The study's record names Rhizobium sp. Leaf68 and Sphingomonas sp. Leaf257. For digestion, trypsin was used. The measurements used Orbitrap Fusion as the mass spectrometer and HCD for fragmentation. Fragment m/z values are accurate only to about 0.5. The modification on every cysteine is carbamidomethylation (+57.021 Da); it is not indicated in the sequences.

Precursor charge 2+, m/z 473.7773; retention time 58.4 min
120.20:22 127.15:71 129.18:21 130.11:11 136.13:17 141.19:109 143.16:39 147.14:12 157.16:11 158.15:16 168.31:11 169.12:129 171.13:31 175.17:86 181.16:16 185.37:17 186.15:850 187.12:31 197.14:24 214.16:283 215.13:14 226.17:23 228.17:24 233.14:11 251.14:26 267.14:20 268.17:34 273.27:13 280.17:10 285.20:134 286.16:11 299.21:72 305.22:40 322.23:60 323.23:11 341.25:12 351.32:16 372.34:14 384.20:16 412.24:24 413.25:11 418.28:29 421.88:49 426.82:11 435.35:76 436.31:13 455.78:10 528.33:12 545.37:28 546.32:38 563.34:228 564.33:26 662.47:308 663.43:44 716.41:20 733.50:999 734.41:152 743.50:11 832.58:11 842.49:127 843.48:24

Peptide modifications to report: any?
No modifications to list.

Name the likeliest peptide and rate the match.
NVAVQIFR
Assignment confidence: 0.99

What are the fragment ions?
  175.17 y1
  322.23 y2
  435.35 y3
  563.34 y4
  662.47 y5
  733.50 y6
  214.16 b2
  285.20 b3
  305.22 y2-17
  418.28 y3-17
  545.37 y4-18
  546.32 y4-17
  197.14 b2-17
  267.14 b3-18
  268.17 b3-17
  186.15 a2
  120.20 F immonium
  436.31 y3+i
  564.33 y4+i
  663.43 y5+i
  734.41 y6+i

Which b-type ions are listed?
b2 and b3.